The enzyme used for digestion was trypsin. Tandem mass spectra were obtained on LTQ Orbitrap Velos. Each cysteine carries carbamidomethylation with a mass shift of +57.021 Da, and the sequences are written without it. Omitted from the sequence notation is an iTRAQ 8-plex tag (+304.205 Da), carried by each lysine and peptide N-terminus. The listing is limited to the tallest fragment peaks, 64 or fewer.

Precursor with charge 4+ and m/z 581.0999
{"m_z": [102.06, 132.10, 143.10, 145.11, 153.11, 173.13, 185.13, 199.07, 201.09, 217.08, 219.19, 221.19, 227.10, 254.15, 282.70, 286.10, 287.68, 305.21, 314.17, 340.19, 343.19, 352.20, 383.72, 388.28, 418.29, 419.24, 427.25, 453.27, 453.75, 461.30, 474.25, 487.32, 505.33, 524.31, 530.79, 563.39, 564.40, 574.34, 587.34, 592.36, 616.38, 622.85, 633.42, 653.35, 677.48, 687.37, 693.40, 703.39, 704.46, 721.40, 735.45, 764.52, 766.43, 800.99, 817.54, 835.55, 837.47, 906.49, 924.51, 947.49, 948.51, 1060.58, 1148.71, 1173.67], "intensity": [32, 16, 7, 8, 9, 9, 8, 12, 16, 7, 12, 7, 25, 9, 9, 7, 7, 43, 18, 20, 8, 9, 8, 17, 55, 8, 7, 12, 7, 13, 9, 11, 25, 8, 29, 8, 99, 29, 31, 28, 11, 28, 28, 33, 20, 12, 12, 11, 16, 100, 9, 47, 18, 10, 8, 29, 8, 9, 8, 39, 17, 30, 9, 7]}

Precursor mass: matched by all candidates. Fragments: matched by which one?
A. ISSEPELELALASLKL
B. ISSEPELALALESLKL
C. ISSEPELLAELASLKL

(C)

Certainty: 0.99
Labelled peaks: 132.10: y1 +L, 564.40: y2 +K, 282.70: y2^2+, 677.48: y3 +L, 764.52: y4 +S, 835.55: y5 +A, 1148.71: y8 +AEL, 800.99: y12^2+, 418.29: b1 +I, 505.33: b2 +S, 592.36: b3 +S, 721.40: b4 +E, 947.49: b6 +PE, 1060.58: b7 +L, 1173.67: b8 +L, 817.54: y5-18, 487.32: b2-18, 574.34: b3-18, 703.39: b4-18, 693.40: a4, 185.13: internal LA, 199.07: internal SE-18, 201.09: internal AE, 217.08: internal SE, 227.10: internal EP, 314.17: internal LAE, 340.19: internal PEL, 427.25: internal ELLA, 453.27: internal PELL, 524.31: internal PELLA, 633.42: internal SLK, 653.35: internal PELLAE, 704.46: internal ASLK, 102.06: immonium E, 305.21: tag ion